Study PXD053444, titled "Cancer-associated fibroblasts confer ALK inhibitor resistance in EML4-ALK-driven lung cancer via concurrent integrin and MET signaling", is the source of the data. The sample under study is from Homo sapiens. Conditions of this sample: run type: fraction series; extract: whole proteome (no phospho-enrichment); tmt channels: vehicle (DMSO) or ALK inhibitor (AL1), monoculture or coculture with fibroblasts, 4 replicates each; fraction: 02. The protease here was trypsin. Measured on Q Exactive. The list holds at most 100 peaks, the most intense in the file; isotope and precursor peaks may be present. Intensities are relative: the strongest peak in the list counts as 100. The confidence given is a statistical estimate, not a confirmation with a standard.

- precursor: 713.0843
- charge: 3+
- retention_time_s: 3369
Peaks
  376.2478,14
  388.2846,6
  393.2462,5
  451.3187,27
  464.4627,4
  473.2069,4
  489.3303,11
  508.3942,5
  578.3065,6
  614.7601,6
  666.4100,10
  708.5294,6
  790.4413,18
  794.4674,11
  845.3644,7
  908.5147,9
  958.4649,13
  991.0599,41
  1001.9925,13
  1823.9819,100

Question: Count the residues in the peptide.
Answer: Number of residues: 14.

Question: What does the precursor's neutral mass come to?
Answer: From (m/z − 1.00728) × 3 we get 2136.231 Da.

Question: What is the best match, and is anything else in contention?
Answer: {"[TMTpro]-ALWDRGLLNGASQK[TMTpro]": "99%"}

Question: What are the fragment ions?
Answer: 451.3187 is y1, 666.4100 is y3, 794.4674 is y5, 908.5147 is y6, 376.2478 is b1, 489.3303 is b2, 790.4413 is b4

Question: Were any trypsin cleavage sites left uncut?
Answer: Yes; the enzyme missed 1, after R5.